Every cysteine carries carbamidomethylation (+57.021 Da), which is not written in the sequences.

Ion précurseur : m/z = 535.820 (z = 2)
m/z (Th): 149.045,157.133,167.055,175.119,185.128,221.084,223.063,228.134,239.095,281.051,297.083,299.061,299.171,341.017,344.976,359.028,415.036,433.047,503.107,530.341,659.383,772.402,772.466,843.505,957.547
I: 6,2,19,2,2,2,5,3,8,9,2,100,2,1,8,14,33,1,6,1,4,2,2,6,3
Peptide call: INALEK(gg)LR 90%
PTMs: a diglycine remnant of ubiquitin on K6
Formula: C46H83N15O14
Calculated monoisotopic mass: 1069.6244 Da
Matched intensity: 10%
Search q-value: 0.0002
Protein: Cytosolic sorting protein GGA2/TOM1 (A0A0F7SUZ4)
Precursor neutral mass: 1069.625 Da
Interpreted peaks: y(1) = 175.119, b(2) = 228.134, b(3) = 299.171, y(3) = 530.341, y(4) = 659.383, y(5) = 772.466, y(6) = 843.505, y(7) = 957.547

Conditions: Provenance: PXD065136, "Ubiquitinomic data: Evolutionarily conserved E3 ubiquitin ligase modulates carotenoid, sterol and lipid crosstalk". The origin of the sample is Phaffia rhodozyma. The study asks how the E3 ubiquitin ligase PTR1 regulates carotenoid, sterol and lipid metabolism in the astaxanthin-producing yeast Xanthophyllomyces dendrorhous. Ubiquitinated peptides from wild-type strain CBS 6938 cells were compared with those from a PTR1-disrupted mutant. Sample details: strain: CBS 6938; genotype: wild type; material: cells; time: 12 h culture; extract: K-ε-GG ubiquitin remnant peptide enrichment. Cleaved with trypsin. Spectra from Q Exactive HF-X, fragmentation method HCD.